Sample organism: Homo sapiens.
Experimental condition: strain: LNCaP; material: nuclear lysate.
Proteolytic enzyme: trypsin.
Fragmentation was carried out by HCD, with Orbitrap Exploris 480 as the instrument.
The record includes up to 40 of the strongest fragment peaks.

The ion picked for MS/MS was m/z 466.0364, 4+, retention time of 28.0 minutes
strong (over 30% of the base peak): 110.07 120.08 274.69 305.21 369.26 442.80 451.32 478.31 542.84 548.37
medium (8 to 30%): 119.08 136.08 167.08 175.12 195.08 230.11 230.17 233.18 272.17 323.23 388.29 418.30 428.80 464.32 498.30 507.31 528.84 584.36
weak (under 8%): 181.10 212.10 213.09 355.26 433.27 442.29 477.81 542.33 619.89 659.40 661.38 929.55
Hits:
1. (+304.21)-K(+304.21)FAETQPK(+304.21) - 99%
Modified residues: a TMTpro tag on the N-terminus, a TMTpro tag on K1 and a TMTpro tag on K8 | Calculated monoisotopic mass: 1860.1291 Da | Error: -6.7 ppm | Share of listed intensity explained: 59% | Cleavages seen: 6 of 7 | From protein: Elongation factor 1-gamma (EEF1G, P26641) | Location: 220-227 | Taxon: Homo sapiens
Identified fragments:
451.32 y1
548.37 y2
274.69 y2++
369.26 b1++
442.80 b2++
478.31 b3++
542.84 b4++
659.40 y3-NH3
584.36 b5-H2O++
212.10 internal-TQ-H2O
230.11 internal-TQ
120.08 F immonium
305.21 cleaved tag